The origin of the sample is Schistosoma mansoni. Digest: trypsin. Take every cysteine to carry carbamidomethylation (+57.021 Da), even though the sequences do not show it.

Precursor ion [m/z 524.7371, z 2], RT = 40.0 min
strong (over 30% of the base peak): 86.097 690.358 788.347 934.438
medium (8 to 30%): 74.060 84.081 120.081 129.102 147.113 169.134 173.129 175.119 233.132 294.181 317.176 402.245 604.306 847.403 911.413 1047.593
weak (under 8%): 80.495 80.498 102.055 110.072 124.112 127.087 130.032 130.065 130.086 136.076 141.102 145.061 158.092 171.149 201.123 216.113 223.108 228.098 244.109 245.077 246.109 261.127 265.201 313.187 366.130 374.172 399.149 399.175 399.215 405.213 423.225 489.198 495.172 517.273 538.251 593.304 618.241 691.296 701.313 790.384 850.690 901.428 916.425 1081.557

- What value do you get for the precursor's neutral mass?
  1047.460 Da, from (m/z − 1.00728) × 2.

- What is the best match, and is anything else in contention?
  M(ox)ISYDEFK [confident, 99%]

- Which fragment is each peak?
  {"immonium K-NH3": 84.081, "immonium L/I": 86.097, "immonium E": 102.055, "immonium F": 120.081, "y1-H2O": 129.102, "y1-NH3": 130.086, "immonium Y": 136.076, "y1": 147.113, "IS-CO internal": 173.129, "IS internal": 201.123, "a2": 233.132, "DE internal": 245.077, "b2": 261.127, "y2": 294.181, "SYD internal": 366.130, "y3-H2O": 405.213, "y3": 423.225, "SYDE internal": 495.172, "y4": 538.251, "b6-CH4SO": 691.296, "y5": 701.313, "y6": 788.347, "y7": 901.428}